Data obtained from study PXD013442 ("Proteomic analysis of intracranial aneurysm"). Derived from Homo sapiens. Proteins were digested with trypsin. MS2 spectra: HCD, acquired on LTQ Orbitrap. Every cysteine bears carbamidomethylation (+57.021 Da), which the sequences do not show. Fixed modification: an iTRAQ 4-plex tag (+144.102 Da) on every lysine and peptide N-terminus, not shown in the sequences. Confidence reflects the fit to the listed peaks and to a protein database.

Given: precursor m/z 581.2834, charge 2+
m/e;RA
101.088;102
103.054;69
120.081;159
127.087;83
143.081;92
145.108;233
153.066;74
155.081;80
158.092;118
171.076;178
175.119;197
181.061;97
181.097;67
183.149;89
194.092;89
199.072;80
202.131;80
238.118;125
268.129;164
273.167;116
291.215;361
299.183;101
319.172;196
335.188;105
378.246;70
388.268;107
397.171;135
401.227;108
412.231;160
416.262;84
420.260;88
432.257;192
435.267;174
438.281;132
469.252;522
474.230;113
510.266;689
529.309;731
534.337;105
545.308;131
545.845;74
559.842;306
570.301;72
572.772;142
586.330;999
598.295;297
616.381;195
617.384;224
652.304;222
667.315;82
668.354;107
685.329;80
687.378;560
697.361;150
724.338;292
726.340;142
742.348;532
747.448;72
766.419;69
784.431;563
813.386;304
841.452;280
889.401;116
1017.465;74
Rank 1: QYTDSTFR - 98%
Calculated monoisotopic mass: 1160.5584 Da
Cleavages seen: 4 of 7
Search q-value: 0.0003
Source protein: Ceruloplasmin (CP, P00450)
Protein's organism: Homo sapiens
Order not fixed by the main ion series: T3-D4, S5-F7
Explained peaks:
y4+	510.266
cleaved tag	145.108
b4+	652.304
y1+	175.119
imm(F)	120.081
prec-NH3++	572.772
y6+	726.340
y1-NH3+	158.092
b1+	273.167
y7+	889.401